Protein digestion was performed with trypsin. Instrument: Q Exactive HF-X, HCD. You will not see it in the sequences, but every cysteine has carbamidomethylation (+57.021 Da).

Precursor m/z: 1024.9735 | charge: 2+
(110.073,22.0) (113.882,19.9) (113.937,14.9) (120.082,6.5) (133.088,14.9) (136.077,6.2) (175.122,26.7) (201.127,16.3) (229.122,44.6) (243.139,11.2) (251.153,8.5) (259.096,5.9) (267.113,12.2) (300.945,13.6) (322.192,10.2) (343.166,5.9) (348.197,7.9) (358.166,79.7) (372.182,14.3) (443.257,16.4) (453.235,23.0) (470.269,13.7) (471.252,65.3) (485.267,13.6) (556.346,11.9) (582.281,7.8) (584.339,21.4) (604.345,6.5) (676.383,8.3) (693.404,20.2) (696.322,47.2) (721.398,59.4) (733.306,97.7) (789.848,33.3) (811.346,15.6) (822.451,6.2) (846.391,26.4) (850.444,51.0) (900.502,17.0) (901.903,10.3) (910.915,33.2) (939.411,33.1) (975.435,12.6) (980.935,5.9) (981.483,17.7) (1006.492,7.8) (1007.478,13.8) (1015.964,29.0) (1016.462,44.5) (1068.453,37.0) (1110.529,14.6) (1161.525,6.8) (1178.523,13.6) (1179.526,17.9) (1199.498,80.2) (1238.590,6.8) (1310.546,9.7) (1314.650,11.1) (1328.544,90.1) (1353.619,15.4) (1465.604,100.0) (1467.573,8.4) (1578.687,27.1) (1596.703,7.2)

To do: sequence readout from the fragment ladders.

A neutral mass of 2047.932 Da follows from the precursor at m/z 1024.9735 with charge 2+.

y series (read from the C-terminus; start 19.018, water plus a proton):
y1 175.122: +156.104 = R
y2 322.192: +147.070 = F
y3 453.235: +131.043 = M
y4 582.281: +129.046 = E
y5 696.322: +114.041 = N
y6 811.346: +115.024 = D
y7 939.411: +128.065 = Q
y8 1068.453: +129.042 = E
y9 1199.498: +131.045 = M
y10 1328.544: +129.046 = E
y11 1465.604: +137.060 = H
y12 1578.687: +113.083 = L/I
From the final y ion to the full peptide (MH+): 470.25 = a gap, left open

Reading from the N-terminal end, the b series starts at a proton (1.007):
b2 229.122: +228.115 = a gap, perhaps D + L/I, or E + V
b3 358.166: +129.044 = E
b4 471.252: +113.086 = L/I
b5 584.339: +113.087 = L/I
b6 721.398: +137.059 = H
b7 850.444: +129.046 = E
b8 981.483: +131.039 = M
b9 1110.529: +129.046 = E
b10 1238.590: +128.061 = Q
b11 1353.619: +115.029 = D
b13 1596.703: +243.084 = a gap, perhaps D + Q, or E + N, or G + W
The whole peptide (MH+ - H2O) lies 434.23 above the last b ion, matching a gap, left open

These singly charged ions give only part of the sequence: [gap 228.115]ELLHEMEQDNEMFR. Any L could be I.

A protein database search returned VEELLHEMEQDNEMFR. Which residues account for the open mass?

Gap 228.115 -> VE (228.111)
Its calculated mass is 2047.898 Da, and the precursor gives 2047.932.

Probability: 0.99
Fragment ions:
* 175.122 = y1
* 322.192 = y2
* 453.235 = y3
* 582.281 = y4
* 696.322 = y5
* 811.346 = y6
* 939.411 = y7
* 1068.453 = y8
* 1199.498 = y9
* 1328.544 = y10
* 1465.604 = y11
* 733.306 = y11++
* 1578.687 = y12
* 789.848 = y12++
* 846.391 = y13++
* 910.915 = y14++
* 975.435 = y15++
* 229.122 = b2
* 358.166 = b3
* 471.252 = b4
* 584.339 = b5
* 721.398 = b6
* 850.444 = b7
* 981.483 = b8
* 1110.529 = b9
* 1238.590 = b10
* 1353.619 = b11
* 1596.703 = b13
* 901.903 = y14-H2O++
* 201.127 = a2
* 443.257 = a4
* 556.346 = a5
* 693.404 = a6
* 822.451 = a7
* 1015.964 = precursor-H2O++
* 1016.462 = precursor-NH3++
* 243.139 = int EL
* 251.153 = int LH
* 259.096 = int EE
* 267.113 = int HE
* 372.182 = int EEL
* 485.267 = int EELL
* 110.073 = immonium H
* 120.082 = immonium F